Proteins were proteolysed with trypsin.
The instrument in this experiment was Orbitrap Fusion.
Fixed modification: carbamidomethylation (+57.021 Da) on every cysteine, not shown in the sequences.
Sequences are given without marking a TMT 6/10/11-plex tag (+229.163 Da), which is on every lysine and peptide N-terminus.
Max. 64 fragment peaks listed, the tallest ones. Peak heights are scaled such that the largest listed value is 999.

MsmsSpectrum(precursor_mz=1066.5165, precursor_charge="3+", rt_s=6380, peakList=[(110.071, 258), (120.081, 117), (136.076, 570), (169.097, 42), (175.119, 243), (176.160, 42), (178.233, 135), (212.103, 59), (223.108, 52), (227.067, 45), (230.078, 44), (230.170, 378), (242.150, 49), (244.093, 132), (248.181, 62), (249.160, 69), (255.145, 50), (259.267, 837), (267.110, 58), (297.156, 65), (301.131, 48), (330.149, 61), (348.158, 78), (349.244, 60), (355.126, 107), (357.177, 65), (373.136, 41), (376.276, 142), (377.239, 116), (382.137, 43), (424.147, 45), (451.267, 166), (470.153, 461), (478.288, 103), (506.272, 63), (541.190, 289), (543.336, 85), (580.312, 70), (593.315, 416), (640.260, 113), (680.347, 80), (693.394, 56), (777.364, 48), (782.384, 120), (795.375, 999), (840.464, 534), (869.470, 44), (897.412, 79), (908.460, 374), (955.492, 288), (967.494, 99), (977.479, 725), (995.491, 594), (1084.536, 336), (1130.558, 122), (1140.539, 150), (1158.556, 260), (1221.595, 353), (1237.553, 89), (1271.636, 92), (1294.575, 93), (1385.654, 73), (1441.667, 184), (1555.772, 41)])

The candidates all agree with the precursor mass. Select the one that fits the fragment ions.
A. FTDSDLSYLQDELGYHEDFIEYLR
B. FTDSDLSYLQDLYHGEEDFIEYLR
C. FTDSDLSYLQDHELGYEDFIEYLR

A (FTDSDLSYLQDELGYHEDFIEYLR).

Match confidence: 90%
Peak labels:
110.071: imm. H
120.081: imm. F
136.076: imm. Y
175.119: y1+
230.170: tag ion
242.150: LQ internal
244.093: QD internal
267.110: HE internal
301.131: YH internal
349.244: a1+
355.126: QDE-H2O internal
357.177: LQD internal
373.136: QDE internal
377.239: b1+
382.137: HED internal
451.267: y3+
478.288: b2+
580.312: y4+
593.315: b3+
680.347: b4+
693.394: y5+
777.364: b5-H2O+
795.375: b5+
840.464: y6+
908.460: b6+
955.492: y7+
967.494: a7+
977.479: b7-H2O+
995.491: b7+
1084.536: y8+
1130.558: a8+
1140.539: b8-H2O+
1158.556: b8+
1221.595: y9+
1271.636: b9+
1441.667: y11+